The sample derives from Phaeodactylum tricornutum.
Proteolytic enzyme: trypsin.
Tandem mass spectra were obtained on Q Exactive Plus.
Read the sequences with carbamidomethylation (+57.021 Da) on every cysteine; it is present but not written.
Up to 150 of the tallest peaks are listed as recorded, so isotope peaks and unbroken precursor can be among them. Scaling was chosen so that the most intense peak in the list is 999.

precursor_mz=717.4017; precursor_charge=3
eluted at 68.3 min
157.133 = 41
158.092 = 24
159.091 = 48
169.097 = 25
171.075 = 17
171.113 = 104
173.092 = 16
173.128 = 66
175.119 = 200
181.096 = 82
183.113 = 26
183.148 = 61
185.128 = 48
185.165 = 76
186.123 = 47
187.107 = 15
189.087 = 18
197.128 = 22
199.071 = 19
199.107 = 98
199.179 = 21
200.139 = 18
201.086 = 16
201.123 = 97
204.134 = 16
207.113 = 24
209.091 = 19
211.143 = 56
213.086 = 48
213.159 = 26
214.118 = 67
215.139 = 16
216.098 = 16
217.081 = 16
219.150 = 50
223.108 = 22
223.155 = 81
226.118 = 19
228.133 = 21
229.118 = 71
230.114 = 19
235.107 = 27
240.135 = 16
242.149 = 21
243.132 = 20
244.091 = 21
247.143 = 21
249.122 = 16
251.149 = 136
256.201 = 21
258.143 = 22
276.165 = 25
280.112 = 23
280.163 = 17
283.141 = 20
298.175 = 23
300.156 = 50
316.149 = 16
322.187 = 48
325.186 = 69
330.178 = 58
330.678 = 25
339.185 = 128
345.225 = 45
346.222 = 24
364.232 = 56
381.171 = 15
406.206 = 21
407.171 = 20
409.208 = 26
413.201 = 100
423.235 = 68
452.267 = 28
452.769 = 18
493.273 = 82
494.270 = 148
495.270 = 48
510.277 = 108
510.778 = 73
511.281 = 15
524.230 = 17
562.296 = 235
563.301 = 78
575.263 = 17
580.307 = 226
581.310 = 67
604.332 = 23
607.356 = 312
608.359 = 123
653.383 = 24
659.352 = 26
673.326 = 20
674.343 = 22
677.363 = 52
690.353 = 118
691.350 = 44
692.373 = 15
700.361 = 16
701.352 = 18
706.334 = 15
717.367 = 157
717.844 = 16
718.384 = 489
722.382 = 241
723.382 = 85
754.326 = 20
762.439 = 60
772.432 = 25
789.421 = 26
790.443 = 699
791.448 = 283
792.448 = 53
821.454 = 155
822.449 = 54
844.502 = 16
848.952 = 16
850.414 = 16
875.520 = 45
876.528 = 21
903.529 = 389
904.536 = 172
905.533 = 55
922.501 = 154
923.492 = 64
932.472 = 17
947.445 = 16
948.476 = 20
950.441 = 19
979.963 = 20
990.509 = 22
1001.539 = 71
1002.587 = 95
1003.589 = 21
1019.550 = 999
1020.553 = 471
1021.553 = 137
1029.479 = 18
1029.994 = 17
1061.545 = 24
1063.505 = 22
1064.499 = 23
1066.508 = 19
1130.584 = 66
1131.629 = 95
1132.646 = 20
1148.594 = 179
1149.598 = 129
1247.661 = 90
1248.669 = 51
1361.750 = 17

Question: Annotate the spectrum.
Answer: 157.133 IA-CO internal, 158.092 y1-NH3, 171.113 PT-CO internal, 173.128 TV-CO internal, 175.119 y1, 181.096 PT-H2O internal, 183.113 TV-H2O internal, 183.148 PL-CO internal, 185.128 IA internal, 185.165 LV-CO internal, 189.087 ES-CO internal, 199.071 ES-H2O internal, 199.107 PT internal, 201.123 TV internal, 211.143 PL internal, 213.159 LV internal, 215.139 LE-CO internal, 217.081 ES internal, 223.155 a2, 229.118 VE internal, 243.132 LE internal, 247.143 b4++, 249.122 FT internal, 251.149 b2, 276.165 y2, 280.163 SPL-H2O internal, 298.175 SPL internal, 300.156 DIA internal, 316.149 TVD internal, 330.178 b6-H2O++, 330.678 b6-H2O++ 13C, 339.185 b6++, 346.222 b3-H2O, 364.232 b3, 406.206 y3-NH3, 413.201 PTVD internal, 423.235 y3, 452.267 b8++, 452.769 b8++ 13C, 493.273 b4, 494.270 y4, 495.270 y4 13C, 510.277 y9++, 510.778 y9++ 13C, 511.281 y9++ 13C2, 562.296 b5-H2O, 563.301 b5-H2O 13C, 580.307 b5, 581.310 b5 13C, 607.356 y5, 608.359 y5 13C, 659.352 b6-H2O, 677.363 b6, 722.382 y6, 723.382 y6 13C, 772.432 b14++, 790.443 b7, 791.448 b7 13C, 792.448 b7 13C2, 821.454 y7, 903.529 b8, 904.536 b8 13C, 905.533 b8 13C2, 922.501 y8, 1001.539 y9-H2O, 1002.587 b9, 1003.589 b9 13C, 1019.550 y9, 1020.553 y9 13C, 1021.553 y9 13C2, 1130.584 y10-H2O, 1131.629 b10, 1148.594 y10, 1149.598 y10 13C, 1247.661 y11, 1248.669 y11 13C

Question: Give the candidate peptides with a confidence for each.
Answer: HILESPLLVEPTVDIAFTR - confident

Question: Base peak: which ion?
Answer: m/z 1019.550 = y9; the last 9 residues (PTVDIAFTR), charge 1+.

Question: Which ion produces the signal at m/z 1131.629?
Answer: It is b10 at m/z 1131.629: the first 10 residues (HILESPLLVE), charge 1+.